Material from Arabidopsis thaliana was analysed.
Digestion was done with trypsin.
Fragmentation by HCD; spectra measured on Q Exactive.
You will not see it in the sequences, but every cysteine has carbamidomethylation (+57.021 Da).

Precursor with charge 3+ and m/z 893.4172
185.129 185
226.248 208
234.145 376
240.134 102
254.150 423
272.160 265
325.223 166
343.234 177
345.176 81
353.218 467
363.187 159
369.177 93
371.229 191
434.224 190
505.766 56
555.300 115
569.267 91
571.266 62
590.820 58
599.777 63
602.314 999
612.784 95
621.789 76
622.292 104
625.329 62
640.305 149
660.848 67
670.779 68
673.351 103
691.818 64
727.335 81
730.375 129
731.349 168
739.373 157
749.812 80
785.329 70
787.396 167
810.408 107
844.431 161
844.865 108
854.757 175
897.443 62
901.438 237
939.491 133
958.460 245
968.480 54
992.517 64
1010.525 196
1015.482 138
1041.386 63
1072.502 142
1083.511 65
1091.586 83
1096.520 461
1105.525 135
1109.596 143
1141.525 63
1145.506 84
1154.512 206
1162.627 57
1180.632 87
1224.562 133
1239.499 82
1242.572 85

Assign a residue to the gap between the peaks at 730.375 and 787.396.
Observed 57.021, residue mass 57.021, matched to glycine (G).

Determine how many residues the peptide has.
It has 33 residues.

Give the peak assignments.
  234.145 y2 +SK
  363.187 y3 +E
  434.224 y4 +A
  602.314 y6 +PA
  673.351 y7 +A
  730.375 y8 +G
  787.396 y9 +G
  901.438 y11 +GG
  958.460 y12 +G
  1015.482 y13 +G
  1072.502 y14 +G
  1239.499 y15 +S(+79.97)
  670.779 y16²⁺ +T
  749.812 y18²⁺ +SA
  785.329 y19²⁺ +A
  1154.512 y29²⁺
  185.129 b2 +LA
  272.160 b3 +S
  371.229 b4 +V
  939.491 b12
  1010.525 b13 +A
  1109.596 b14 +V
  1180.632 b15 +A
  345.176 y3-H2O
  1141.525 y15-H3PO4
  571.266 y15-H3PO4²⁺
  1242.572 y16-H3PO4
  621.789 y16-H3PO4²⁺
  1105.525 y29-H3PO4²⁺
  1145.506 y29-H2O²⁺
  254.150 b3-H2O
  353.218 b4-H2O
  992.517 b13-H2O
  1091.586 b14-H2O
  1162.627 b15-H2O
  343.234 a4
  240.134 int APA
  369.177 int PAAE
  622.292 y16-H3PO4²⁺ 13C

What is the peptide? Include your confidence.
LASVPSGGGGGVAVASATS(+79.97)GGGGGGGAPAAESK [very high]

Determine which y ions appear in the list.
y2, y3, y4, y6, y7, y8, y9, y11, y12, y13, y14, y15, y16, y18, y19 and y29.